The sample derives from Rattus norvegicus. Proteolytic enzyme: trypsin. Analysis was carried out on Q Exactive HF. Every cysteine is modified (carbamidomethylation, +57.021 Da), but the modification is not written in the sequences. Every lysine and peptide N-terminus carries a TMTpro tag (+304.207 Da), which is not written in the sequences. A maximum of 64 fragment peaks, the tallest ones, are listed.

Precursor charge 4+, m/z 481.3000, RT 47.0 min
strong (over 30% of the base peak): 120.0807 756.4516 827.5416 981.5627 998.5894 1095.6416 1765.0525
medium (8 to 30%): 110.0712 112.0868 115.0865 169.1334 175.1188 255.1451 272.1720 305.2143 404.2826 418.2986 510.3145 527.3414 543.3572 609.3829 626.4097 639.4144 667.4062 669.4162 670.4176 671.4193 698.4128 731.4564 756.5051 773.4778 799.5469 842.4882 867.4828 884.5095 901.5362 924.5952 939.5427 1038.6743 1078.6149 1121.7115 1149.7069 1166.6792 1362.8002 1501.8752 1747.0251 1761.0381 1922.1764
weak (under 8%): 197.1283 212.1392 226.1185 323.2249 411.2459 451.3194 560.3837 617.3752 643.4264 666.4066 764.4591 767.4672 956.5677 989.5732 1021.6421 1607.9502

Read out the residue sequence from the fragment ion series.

For precursor m/z 481.3000 and charge 4+: neutral mass 1921.171 Da.

y ladder, starting at 19.018 for water plus a proton, read from the C-terminus:
y1 175.1188: +156.1010 = R
y2 272.1720: +97.0532 = P
y4 527.3414: +255.1694 = tentatively R + V, order unknown
y5 626.4097: +99.0683 = V
y6 773.4778: +147.0681 = F
y7 901.5362: +128.0584 = Q
y8 998.5894: +97.0532 = P
y9 1095.6416: +97.0522 = P
y10 1166.6792: +71.0376 = A
y12 1362.8002: +196.1210 = tentatively P + V, order unknown
Gap between the last y ion and the whole peptide (MH+): 559.38 = tentatively R + V, after taking off the terminal +304.21, order unknown

b ladder (N-terminus first), start = proton (1.007):
b1 404.2826: +403.2753 = V with the terminal +304.21
b2 560.3837: +156.1011 = R
b4 756.5051: +196.1214 = tentatively P + V, order unknown
b5 827.5416: +71.0365 = A
b6 924.5952: +97.0536 = P
b7 1021.6421: +97.0469 = P
b8 1149.7069: +128.0648 = Q

That gives VR[196.1214 Da]APPQFV[255.1694 Da]PR; these steps do not settle the rest.

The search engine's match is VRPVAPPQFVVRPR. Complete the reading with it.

- PV: calculated 196.121, observed 196.1214
- VR: calculated 255.170, observed 255.1694
The whole peptide comes to 1921.170 Da, against 1921.171 measured.

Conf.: 99%
Annotation: 112.0868 R-NH3 immonium, 120.0807 F immonium, 169.1334 int. PV-CO, 175.1188 y1, 197.1283 int. PV, 226.1185 int. PQ, 255.1451 y2-NH3, 272.1720 y2, 305.2143 whole tag, 404.2826 b1, 411.2459 y3-NH3, 510.3145 y4-NH3, 527.3414 y4, 543.3572 b2-NH3, 560.3837 b2, 609.3829 y5-NH3, 626.4097 y5, 756.4516 y6-NH3, 756.5051 b4, 773.4778 y6, 799.5469 a5, 827.5416 b5, 884.5095 y7-NH3, 901.5362 y7, 924.5952 b6, 981.5627 y8-NH3, 998.5894 y8, 1021.6421 b7, 1078.6149 y9-NH3, 1095.6416 y9, 1121.7115 a8, 1149.7069 b8, 1166.6792 y10, 1362.8002 y12, 1501.8752 y13-NH3, 1922.1764 precursor